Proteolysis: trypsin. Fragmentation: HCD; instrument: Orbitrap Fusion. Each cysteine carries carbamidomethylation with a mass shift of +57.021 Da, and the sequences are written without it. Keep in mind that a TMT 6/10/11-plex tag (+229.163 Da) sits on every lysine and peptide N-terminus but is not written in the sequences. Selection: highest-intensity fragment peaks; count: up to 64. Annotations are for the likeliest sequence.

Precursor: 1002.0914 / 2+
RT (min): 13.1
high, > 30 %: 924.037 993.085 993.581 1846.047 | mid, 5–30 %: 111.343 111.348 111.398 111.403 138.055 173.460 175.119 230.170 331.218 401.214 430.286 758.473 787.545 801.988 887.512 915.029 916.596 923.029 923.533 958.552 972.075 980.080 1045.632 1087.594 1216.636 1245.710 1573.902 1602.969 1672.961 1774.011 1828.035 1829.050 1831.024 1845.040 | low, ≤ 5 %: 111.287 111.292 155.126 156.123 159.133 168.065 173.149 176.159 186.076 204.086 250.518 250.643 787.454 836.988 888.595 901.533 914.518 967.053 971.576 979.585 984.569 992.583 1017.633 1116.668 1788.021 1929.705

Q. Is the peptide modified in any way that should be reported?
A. No modifications to list.

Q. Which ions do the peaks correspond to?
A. {"y1": 175.119, "y3": 401.214, "y4": 758.473, "y5": 887.512, "y6": 958.552, "y7": 1087.594, "y8": 1216.636, "y9": 1573.902, "y9^2+": 787.454, "y10": 1672.961, "y10^2+": 836.988, "b1": 331.218, "b2": 430.286, "b3": 787.545, "b4": 916.596, "b5": 1045.632, "b6": 1116.668, "b7": 1245.710, "b8": 1602.969, "b8^2+": 801.988, "b10": 1829.050, "b10^2+": 915.029, "a4": 888.595, "a5": 1017.633, "precursor-H2O^2+": 993.085, "precursor-NH3^2+": 993.581, "whole tag": 230.170}

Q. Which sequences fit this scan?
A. {"TVKEEAEKPER": "confident, 99%"}